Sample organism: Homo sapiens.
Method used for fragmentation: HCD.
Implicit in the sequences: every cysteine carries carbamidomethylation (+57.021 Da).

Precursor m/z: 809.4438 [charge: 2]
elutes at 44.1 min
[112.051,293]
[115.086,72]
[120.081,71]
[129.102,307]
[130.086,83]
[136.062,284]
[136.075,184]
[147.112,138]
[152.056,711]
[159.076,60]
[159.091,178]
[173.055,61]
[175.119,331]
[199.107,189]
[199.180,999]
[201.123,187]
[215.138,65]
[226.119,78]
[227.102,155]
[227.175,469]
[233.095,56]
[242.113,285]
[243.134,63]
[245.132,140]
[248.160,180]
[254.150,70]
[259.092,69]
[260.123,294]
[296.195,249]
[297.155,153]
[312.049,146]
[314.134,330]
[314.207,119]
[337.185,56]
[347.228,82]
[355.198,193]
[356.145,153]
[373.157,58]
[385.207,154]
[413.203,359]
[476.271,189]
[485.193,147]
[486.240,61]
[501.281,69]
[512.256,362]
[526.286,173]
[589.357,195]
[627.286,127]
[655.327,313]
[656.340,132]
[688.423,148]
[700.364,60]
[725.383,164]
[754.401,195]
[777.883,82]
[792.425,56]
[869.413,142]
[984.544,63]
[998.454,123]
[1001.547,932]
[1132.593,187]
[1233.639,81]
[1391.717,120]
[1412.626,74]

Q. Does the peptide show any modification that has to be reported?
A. No modifications to list.

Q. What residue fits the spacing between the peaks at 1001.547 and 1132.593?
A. For a gap of 131.046, the match is methionine (M), with residue mass 131.040.

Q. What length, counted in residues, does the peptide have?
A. It has 15 residues.

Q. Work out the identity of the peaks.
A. y1 +K = 147.11, y2 +T = 248.16, y3 +V = 347.23, y4 +E = 476.27, y5 +L = 589.36, y6 +V = 688.42, y9 +PTD = 1001.55, y9^2+ = 501.28, y10 +M = 1132.59, y11 +T = 1233.64, y13 +SA = 1391.72, b2 +LL = 227.18, b3 +S = 314.21, y1-H2O = 129.10, y1-NH3 = 130.09, b3-H2O = 296.20, a2 = 199.18, internal SAT-H2O = 242.11, internal SAT = 260.12, internal PTD = 314.13, internal PTDV = 413.20, internal PTDVL = 526.29, internal PTDVLE = 655.33

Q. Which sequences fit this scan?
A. LLSATMPTDVLEVTK
Probability correct: 99%
Lower-ranked matches: -

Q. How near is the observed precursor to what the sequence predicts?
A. Taking 809.4420 as the calculated m/z, the error equals +2.2 ppm.

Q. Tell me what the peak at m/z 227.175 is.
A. You are looking at b2 at m/z 227.175, which corresponds to the first 2 residues (LL), charge 1+.